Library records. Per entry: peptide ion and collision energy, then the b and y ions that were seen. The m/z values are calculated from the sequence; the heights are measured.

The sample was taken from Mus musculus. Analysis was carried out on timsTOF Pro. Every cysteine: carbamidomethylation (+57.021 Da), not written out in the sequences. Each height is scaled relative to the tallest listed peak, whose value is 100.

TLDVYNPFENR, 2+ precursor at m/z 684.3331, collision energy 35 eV
330.166 98 b3
418.204 51 y3
429.234 96 b4
662.326 100 y5
706.341 41 b6
776.369 64 y6
939.432 76 y7
950.462 13 b8
1038.500 54 y8

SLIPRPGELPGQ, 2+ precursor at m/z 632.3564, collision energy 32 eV
301.151 49 y3
314.207 26 b3
411.260 18 b4
414.235 14 y4
567.361 29 b5
697.352 26 y7
721.436 14 b7
850.478 23 b8
853.453 35 y8
950.505 100 y9
963.562 24 b9
1063.589 12 y10

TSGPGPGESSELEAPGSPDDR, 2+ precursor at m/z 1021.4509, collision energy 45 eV
400.183 43 b5
405.173 91 y3
497.235 57 b6
502.226 47 y4
554.257 40 b7
589.258 59 y5
646.279 48 y6
683.299 36 b8
743.332 100 y7
770.332 72 b9
814.369 55 y8
857.364 60 b10
943.412 19 y9
986.406 27 b11
1056.496 56 y10
1099.490 44 b12

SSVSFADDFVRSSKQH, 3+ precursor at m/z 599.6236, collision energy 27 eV
361.172 25 b4
494.770 14 y8^2+
499.262 10 y4
552.283 24 y9^2+
579.277 9 b6
586.294 9 y5
609.797 42 y10^2+
645.315 43 y11^2+
694.304 4 b7
718.849 46 y12^2+
742.395 14 y6
762.365 100 y13^2+
809.331 12 b8
811.900 36 y14^2+
821.397 24 b15^2+

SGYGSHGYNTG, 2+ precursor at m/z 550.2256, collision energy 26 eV
308.124 42 b3
365.146 47 b4
454.193 67 y4
511.215 34 y5
589.237 46 b6
646.258 35 b7
648.274 46 y6
735.306 51 y7
792.327 95 y8
809.321 98 b8
923.364 100 b9
955.390 18 y9
1012.412 8 y10
1024.412 72 b10

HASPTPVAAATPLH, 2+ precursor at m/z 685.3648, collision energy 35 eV
296.135 75 b3
366.214 68 y3
467.261 78 y4
494.236 71 b5
609.336 58 y6
680.373 75 y7
690.357 12 b7
761.394 31 b8
779.441 55 y8
876.494 75 y9
903.468 100 b10
1004.516 55 b11
1074.594 12 y11

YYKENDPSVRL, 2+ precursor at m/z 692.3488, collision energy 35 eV
455.229 46 b3
571.356 100 y5
584.271 78 b4
686.383 41 y6
698.314 36 b5
800.426 56 y7
813.341 41 b6
929.469 48 y8
1057.564 94 y9

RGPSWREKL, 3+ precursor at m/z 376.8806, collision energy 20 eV
311.183 24 b3
370.701 24 b6^2+
398.215 32 b4
435.222 42 b7^2+
458.256 16 y7^2+
486.767 19 y8^2+
499.270 100 b8^2+
545.341 18 y4
584.294 34 b5
731.420 36 y5
818.452 16 y6
915.505 14 y7
972.526 19 y8

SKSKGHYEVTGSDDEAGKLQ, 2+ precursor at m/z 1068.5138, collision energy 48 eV
445.277 96 y4
516.314 70 y5
645.357 60 y6
788.405 75 b7
917.448 100 b8
1016.516 16 b9

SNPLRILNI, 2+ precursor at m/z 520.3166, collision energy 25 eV
299.135 60 b3
359.229 16 y3
472.313 7 y4
568.320 38 b5
628.414 43 y5
681.404 33 b6
741.498 67 y6
794.488 84 b7
838.551 100 y7
908.531 25 b8
952.594 27 y8

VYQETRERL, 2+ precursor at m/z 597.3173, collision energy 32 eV
391.198 38 b3
417.246 56 y3
520.240 49 b4
674.394 100 y5
777.389 42 b6
803.437 30 y6
906.432 60 b7
931.496 34 y7
1094.559 7 y8

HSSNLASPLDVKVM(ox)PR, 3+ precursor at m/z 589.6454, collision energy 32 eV
305.651 100 b6^2+
312.130 44 b3
323.689 74 y5^2+
349.167 36 b7^2+
397.693 46 b8^2+
419.207 58 y3
426.173 57 b4
430.737 71 y7^2+
487.279 39 y8^2+
518.276 51 y4
535.805 83 y9^2+
539.257 64 b5
561.283 7 b11^2+
579.321 42 y10^2+
610.294 42 b6
614.840 79 y11^2+
646.370 82 y5
671.382 42 y12^2+
697.326 58 b7
745.439 42 y6
748.382 55 b14^2+
771.919 47 y14^2+
815.435 44 y15^2+
860.466 43 y7
907.463 19 b9
973.550 49 y8
1022.490 51 b10
1070.603 66 y9